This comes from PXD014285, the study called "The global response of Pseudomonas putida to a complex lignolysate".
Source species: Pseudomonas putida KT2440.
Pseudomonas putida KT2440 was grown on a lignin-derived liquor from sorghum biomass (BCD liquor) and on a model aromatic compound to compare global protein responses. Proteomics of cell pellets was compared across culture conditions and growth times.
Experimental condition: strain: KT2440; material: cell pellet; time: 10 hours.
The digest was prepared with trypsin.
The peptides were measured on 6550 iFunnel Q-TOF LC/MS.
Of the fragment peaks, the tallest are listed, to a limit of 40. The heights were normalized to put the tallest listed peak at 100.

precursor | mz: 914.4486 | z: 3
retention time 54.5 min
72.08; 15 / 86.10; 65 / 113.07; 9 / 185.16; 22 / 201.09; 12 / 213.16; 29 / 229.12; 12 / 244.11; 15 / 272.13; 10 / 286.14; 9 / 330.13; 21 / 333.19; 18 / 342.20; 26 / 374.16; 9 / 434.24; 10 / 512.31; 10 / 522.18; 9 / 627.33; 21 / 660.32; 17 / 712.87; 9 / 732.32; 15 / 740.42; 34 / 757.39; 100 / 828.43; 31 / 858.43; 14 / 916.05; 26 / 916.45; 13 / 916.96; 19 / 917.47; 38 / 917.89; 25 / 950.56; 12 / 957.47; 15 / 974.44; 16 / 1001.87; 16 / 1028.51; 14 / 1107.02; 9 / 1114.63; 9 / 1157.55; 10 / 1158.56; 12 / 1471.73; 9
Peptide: IVEIGDLPLYNEDIEAEAPPETWK, secure, 99%
PTMs: none; Molecular formula: C125H189N27O42; Calculated mass: 2740.3483 Da; Share of listed intensity explained: 62%; Bonds covered: 14 of 23; Neutral mass: 2740.324 Da
Fragment assignments:
y6 757.39
imm(L/I) 86.10
b7 740.42
y7 828.43
b2 213.16
b3 342.20
a2 185.16
b6 627.33
y2 333.19
int PLYNED 732.32
y8 957.47
y9 1028.51
int VE 229.12
int EA 201.09
y10 13C 1158.56
b9 950.56
y3 434.24
b5 512.31
y10 1157.55
y19-NH3^2 1107.02
b13 1471.73